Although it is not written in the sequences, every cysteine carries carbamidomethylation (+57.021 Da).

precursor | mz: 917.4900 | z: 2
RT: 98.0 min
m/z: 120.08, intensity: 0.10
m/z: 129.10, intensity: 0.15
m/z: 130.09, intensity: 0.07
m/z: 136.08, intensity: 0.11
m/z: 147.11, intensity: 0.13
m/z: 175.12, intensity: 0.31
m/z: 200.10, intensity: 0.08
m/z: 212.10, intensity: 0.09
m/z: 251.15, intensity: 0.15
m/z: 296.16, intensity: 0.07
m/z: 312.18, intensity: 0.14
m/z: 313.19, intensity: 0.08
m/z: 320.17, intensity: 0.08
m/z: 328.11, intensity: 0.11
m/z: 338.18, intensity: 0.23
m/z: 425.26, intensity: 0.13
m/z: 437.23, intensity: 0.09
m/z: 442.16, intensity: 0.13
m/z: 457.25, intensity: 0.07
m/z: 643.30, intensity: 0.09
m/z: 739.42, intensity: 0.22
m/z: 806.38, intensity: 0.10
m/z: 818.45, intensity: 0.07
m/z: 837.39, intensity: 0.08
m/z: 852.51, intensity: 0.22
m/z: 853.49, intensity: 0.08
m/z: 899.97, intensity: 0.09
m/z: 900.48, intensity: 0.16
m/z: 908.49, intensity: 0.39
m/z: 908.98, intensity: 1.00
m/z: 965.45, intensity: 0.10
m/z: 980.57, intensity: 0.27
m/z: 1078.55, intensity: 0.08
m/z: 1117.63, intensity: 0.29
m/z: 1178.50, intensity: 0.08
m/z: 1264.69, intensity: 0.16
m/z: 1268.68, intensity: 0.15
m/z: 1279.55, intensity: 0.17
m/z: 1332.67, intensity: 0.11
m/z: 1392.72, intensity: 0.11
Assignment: QALEQFHQLSQVLHR
Confidence: 0.99
Bonds covered: 10 of 14
Measured neutral mass: 1832.965 Da
Peaks accounted for:
175.12	y1
312.18	y2
425.26	y3
739.42	y6
852.51	y7
980.57	y8
1117.63	y9
1264.69	y10
200.10	b2
313.19	b3
296.16	b3-NH3
837.39	b7-NH3
965.45	b8-NH3
908.49	prec-H2O 2+
908.98	prec-NH3 2+
251.15	int(LH)
120.08	imm. F

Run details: This sample is of Homo sapiens origin. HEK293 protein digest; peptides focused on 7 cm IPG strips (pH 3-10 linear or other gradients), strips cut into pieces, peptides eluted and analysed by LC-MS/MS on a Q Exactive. Sample conditions: run type: fraction series; strain: HEK293; material: cells; dose: 250 µg peptide; fraction: 06. Protease used: trypsin. Ions fragmented via HCD.